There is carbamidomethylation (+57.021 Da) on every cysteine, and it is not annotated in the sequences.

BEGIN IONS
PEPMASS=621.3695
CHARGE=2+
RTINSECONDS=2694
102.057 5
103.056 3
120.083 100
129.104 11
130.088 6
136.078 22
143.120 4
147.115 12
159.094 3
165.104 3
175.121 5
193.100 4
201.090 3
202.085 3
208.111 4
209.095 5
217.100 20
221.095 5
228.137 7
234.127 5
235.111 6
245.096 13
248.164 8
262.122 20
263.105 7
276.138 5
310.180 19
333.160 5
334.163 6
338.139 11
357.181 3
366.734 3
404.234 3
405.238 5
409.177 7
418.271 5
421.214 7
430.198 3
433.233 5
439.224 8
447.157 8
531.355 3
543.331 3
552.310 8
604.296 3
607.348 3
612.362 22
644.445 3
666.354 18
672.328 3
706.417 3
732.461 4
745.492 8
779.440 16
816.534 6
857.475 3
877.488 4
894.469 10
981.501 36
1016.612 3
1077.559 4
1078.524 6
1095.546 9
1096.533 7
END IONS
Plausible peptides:
* QPEAATLIAVTK | confident, 99%
Mods: none
Elemental formula: C55H96N14O18
Calculated mass: 1240.7027 Da
Mass error: +17.5 ppm
Backbone bonds with an ion: 8 of 11
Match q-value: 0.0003
Protein match: Pyridoxal phosphate homeostasis protein (RAK27_15930, A0AAW9K5Z9)
Residues: 24-35
Species: Carnobacterium maltaromaticum
Residues the ladder does not order: Q1-P2, E3-A4, A9-V10
Labelled peaks:
y1	147.115
y2	248.164
y4	418.271
y5	531.355
y6	644.445
y7	745.492
y8	816.534
y10	1016.612
y1-H2O	129.104
y1-NH3	130.088
b2-H2O	208.111
b2-NH3	209.095
b3-NH3	338.139
b4-NH3	409.177
b9-H2O	877.488
precursor-H2O²⁺	612.362
imm(E)	102.057

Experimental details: Recorded for this sample: material: bacterial cells; medium: meat simulation medium; time: exponential growth phase. Proteins were proteolysed with trypsin. Instrument used: Q Exactive HF-X. Fragmentation used: HCD.